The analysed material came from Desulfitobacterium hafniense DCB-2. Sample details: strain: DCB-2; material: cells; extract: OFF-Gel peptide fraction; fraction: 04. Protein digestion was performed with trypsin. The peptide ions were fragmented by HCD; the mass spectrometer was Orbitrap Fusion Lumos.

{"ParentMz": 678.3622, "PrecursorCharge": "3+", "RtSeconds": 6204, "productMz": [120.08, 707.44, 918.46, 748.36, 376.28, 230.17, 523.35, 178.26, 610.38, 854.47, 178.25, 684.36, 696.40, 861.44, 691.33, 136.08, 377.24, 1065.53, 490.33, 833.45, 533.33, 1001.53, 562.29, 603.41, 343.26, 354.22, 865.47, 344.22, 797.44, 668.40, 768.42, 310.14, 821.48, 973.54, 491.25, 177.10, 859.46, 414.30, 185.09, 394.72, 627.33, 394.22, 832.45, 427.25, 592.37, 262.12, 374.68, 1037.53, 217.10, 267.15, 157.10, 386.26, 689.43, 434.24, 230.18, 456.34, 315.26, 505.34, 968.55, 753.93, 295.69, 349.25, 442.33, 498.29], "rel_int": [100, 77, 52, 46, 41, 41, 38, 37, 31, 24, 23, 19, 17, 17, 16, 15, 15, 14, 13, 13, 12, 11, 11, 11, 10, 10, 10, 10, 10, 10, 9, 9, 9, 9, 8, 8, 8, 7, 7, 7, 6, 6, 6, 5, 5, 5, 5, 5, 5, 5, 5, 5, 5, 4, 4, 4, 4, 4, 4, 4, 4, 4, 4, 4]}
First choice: (tmt)-NM(ox)AEGIGFFNPSFK(tmt)
Chance of being right: 0.99
PTMs: a TMT 6/10/11-plex tag on the N-terminus, oxidation on M2 and a TMT 6/10/11-plex tag on K14; Chemical formula: C88[13C]8H143N19[15N]2O25S; Theoretical neutral mass: 2032.0494 Da; Precursor error: +7.6 ppm; Bond coverage: 13 of 13; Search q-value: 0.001; Precursor neutral mass: 2032.065 Da
Peak identities: 120.08 imm. F | 707.44 y4 | 918.46 b7 | 748.36 b5 | 376.28 y1 | 230.17 intact tag | 523.35 y2 | 610.38 y3 | 854.47 b7-CH4SO | 684.36 b5-CH4SO | 861.44 b6 | 691.33 b4 | 1065.53 b8 | 833.45 a6 | 1001.53 b8-CH4SO | 562.29 b3 | 354.22 y4²⁺ | 344.22 b1 | 797.44 b6-CH4SO | 821.48 y5 | 491.25 b2 | 185.09 internal-PS | 627.33 b4-CH4SO | 427.25 b2-CH4SO | 592.37 y3-H2O | 262.12 internal-FN | 1037.53 a8 | 157.10 internal-PS-CO | 689.43 y4-H2O | 505.34 y2-H2O | 968.55 y6 | 498.29 b3-CH4SO